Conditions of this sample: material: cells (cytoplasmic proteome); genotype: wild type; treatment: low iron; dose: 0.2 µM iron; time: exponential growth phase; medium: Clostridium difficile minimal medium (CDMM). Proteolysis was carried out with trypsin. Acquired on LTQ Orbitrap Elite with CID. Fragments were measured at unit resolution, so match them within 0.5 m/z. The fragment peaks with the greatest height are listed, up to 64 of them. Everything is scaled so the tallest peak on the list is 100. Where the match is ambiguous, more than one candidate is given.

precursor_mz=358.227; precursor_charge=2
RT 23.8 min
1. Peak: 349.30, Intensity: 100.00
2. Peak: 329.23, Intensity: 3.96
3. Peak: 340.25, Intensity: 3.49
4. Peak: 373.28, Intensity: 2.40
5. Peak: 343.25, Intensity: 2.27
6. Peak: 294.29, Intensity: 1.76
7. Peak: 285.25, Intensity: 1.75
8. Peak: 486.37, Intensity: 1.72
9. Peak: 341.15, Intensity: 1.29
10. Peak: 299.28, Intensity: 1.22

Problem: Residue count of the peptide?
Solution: 7 residues.

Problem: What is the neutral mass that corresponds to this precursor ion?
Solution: 714.439 Da, calculated as (m/z − 1.00728) × 2.

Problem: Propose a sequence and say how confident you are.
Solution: AGTLVVR
Confidence: 0.98

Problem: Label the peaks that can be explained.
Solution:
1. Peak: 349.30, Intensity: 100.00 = prec-H2O^2
2. Peak: 329.23, Intensity: 3.96 = ?
3. Peak: 340.25, Intensity: 3.49 = ?
4. Peak: 373.28, Intensity: 2.40 = y3
5. Peak: 343.25, Intensity: 2.27 = b4
6. Peak: 294.29, Intensity: 1.76 = ?
7. Peak: 285.25, Intensity: 1.75 = ?
8. Peak: 486.37, Intensity: 1.72 = ?
9. Peak: 341.15, Intensity: 1.29 = ?
10. Peak: 299.28, Intensity: 1.22 = ?